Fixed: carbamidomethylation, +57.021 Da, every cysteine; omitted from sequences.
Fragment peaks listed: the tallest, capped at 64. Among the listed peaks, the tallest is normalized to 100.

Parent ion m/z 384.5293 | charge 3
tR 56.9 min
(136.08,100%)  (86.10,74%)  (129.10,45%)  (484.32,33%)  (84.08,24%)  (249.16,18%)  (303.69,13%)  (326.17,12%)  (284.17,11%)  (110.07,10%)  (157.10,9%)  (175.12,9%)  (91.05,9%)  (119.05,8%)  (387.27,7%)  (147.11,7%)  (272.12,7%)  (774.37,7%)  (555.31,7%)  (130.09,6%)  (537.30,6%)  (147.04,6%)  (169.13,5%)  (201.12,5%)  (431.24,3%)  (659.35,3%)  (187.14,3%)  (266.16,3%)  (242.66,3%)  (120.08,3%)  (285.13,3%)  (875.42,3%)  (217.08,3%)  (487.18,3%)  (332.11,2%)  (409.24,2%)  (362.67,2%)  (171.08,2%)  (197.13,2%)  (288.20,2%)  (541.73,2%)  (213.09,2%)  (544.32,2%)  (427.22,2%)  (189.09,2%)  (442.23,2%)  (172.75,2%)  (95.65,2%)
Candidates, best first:
- YLTDDLFHK	0.99
Mods: none; Calculated mass: 1150.5659 Da; Intensity explained: 67%; Backbone bonds with an ion: 7 of 8; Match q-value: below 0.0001; From protein: GNAT family N-acetyltransferase (IGS65_000140, A0AAX1K2C2); Protein positions: 66-74; Organism: Streptococcus mutans; Measured neutral mass: 1150.566 Da; Order taken from the database: Y1-L2
Labelled peaks: 136.08 imm Y, 86.10 imm L/I, 129.10 y1-H2O+, 84.08 imm K-NH3, 249.16 a2+, 284.17 y2+, 110.07 imm H, 147.11 y1+, 774.37 y6+, 130.09 y1-NH3+, 431.24 y3+, 659.35 y5+, 266.16 y2-H2O+, 120.08 imm F, 285.13 int FH, 875.42 y7+, 217.08 int TD, 332.11 int TDD, 544.32 y4+, 189.09 int TD-CO

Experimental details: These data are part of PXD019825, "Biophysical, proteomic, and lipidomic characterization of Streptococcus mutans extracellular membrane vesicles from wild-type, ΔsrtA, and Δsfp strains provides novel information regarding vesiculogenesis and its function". Material from Streptococcus mutans serotype C was analysed. The sample: material: cytoplasmic membrane; medium: Terleckyj defined medium; genotype: wild type. The peptides come from proteins digested with trypsin. Recorded on Q Exactive HF.